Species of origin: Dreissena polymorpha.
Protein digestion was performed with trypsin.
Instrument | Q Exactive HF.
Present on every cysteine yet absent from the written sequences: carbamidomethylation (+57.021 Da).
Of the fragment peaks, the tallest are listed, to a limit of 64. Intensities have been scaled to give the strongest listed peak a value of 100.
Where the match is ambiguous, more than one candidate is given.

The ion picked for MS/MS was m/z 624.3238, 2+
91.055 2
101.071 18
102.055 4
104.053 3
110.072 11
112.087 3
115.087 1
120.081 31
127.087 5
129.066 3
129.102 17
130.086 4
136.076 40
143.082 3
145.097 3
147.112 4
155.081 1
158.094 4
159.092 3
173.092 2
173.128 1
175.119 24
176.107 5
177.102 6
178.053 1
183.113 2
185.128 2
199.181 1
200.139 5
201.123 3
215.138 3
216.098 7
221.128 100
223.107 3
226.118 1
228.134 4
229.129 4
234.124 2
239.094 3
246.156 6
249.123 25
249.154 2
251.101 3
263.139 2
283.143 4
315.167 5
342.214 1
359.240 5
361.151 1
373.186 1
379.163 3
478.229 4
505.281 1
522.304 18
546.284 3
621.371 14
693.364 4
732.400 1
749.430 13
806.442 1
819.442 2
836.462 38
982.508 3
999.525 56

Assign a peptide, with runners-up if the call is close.
TFYSQVYLAR
How sure: 0.99

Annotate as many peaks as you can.
101.071 Q immonium, 112.087 R-NH3 immonium, 120.081 F immonium, 136.076 Y immonium, 158.094 y1-NH3+, 175.119 y1+, 185.128 internal LA, 200.139 internal QV-CO, 216.098 internal SQ, 221.128 a2+, 223.107 internal YS-CO, 228.134 internal QV, 229.129 y2-NH3+, 246.156 y2+, 249.123 b2+, 251.101 internal YS, 263.139 internal VY, 315.167 internal SQV, 342.214 y3-NH3+, 359.240 y3+, 361.151 internal YSQ-H2O, 379.163 internal YSQ, 478.229 internal YSQV, 505.281 y4-NH3+, 522.304 y4+, 621.371 y5+, 732.400 y6-NH3+, 749.430 y6+, 819.442 y7-NH3+, 836.462 y7+, 982.508 y8-NH3+, 999.525 y8+